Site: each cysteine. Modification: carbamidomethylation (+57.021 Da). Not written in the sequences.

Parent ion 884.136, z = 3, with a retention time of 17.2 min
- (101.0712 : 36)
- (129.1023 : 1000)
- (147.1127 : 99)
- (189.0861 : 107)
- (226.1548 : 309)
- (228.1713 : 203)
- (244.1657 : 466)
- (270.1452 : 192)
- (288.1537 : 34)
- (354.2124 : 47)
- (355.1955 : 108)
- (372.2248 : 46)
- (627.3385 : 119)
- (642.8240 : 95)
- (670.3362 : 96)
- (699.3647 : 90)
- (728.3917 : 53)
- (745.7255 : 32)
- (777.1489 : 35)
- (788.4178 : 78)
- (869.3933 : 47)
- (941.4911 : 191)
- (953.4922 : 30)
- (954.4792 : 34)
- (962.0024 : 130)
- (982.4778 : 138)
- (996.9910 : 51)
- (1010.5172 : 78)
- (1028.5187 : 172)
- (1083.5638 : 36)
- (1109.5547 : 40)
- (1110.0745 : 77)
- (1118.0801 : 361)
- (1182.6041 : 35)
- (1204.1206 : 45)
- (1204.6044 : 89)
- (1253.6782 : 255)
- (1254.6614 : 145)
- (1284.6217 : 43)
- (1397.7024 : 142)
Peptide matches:
1. TSVKPSQPKESDIPKSPEETIQPK (0.99)
Molecular formula: C115H192N30O41
Explained intensity: 87%
Cleavages seen: 12 of 23
Source protein: Thioredoxin domain-containing protein 2 (TXNDC2, Q86VQ3)
Position in protein: 227-250
Organism: Homo sapiens
Observed mass: 2649.386 Da
Assignments:
147.1127 → y1
244.1657 → y2
372.2248 → y3
941.4911 → y8
1028.5187 → y9
1253.6782 → y11
627.3385 → y11(2+)
962.0024 → y17(2+)
1118.0801 → y20(2+)
788.4178 → y21(3+)
189.0861 → b2
288.1537 → b3
728.3917 → b7
1284.6217 → b12
642.8240 → b12(2+)
1397.7024 → b13
699.3647 → b13(2+)
1083.5638 → b20(2+)
1204.1206 → b22(2+)
129.1023 → y1-18
226.1548 → y2-18
354.2124 → y3-18
355.1955 → y3-17
1010.5172 → y9-18
953.4922 → y17-17(2+)
1109.5547 → y20-17(2+)
270.1452 → b3-18
228.1713 → internal-VK
670.3362 → internal-PKESDI
101.0712 → Imm-Q

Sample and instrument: The specimen is from Homo sapiens. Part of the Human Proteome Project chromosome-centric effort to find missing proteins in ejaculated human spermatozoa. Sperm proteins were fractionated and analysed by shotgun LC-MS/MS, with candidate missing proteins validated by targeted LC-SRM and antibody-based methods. Enzymatic digestion was performed using trypsin. Fragmentation mode: HCD.